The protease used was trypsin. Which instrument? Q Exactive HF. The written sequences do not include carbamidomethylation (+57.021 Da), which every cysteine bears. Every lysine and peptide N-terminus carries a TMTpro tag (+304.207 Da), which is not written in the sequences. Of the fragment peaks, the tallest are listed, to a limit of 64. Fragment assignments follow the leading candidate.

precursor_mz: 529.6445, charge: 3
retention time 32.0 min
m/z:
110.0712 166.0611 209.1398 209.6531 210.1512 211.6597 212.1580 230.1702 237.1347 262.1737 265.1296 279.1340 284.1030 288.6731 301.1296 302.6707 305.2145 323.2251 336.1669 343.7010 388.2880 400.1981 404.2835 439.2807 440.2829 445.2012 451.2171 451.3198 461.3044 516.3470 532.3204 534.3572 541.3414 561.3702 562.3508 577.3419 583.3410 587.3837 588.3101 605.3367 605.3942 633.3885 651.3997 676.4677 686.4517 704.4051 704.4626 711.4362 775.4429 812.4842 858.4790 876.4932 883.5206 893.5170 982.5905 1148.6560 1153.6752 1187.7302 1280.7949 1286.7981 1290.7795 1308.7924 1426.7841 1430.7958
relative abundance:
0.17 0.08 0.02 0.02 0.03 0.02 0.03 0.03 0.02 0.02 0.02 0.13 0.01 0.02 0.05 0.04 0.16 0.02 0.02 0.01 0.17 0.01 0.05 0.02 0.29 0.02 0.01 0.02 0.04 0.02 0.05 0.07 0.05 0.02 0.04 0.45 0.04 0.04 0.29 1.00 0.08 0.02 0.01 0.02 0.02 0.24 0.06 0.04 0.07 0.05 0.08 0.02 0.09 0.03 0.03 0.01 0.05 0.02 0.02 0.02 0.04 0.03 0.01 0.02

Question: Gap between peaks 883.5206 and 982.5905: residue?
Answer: The residue matching the gap of 99.0699 is valine (V), residue mass 99.0684.

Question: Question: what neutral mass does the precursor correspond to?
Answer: Neutral mass = 3 × (m/z − 1.00728) = 1585.912 Da.

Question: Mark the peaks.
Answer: 110.0712 is H immonium; 209.1398 is internal HV-CO; 237.1347 is internal HV; 279.1340 is y2; 305.2145 is tag ion; 343.7010 is b3-H2O++; 440.2829 is a1; 516.3470 is internal TK-H2O; 534.3572 is internal TK; 577.3419 is a2; 587.3837 is internal ATK-H2O; 605.3367 is b2; 605.3942 is internal ATK; 704.4051 is b3; 704.4626 is internal VATK; 711.4362 is y3; 775.4429 is b4; 812.4842 is y4; 858.4790 is b5-H2O; 876.4932 is b5; 883.5206 is y5; 982.5905 is y6; 1280.7949 is a6; 1290.7795 is b6-H2O; 1308.7924 is b6

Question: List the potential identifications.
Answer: YHVATKPY
Conf.: firm

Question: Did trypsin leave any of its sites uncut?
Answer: Zero missed sites.

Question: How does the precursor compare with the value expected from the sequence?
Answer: Compared with the calculated m/z (529.6444), the error amounts to +0.2 ppm.

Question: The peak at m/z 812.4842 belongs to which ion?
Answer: The identity of the m/z 812.4842 peak is y4: the last 4 residues (TKPY), charge 1+.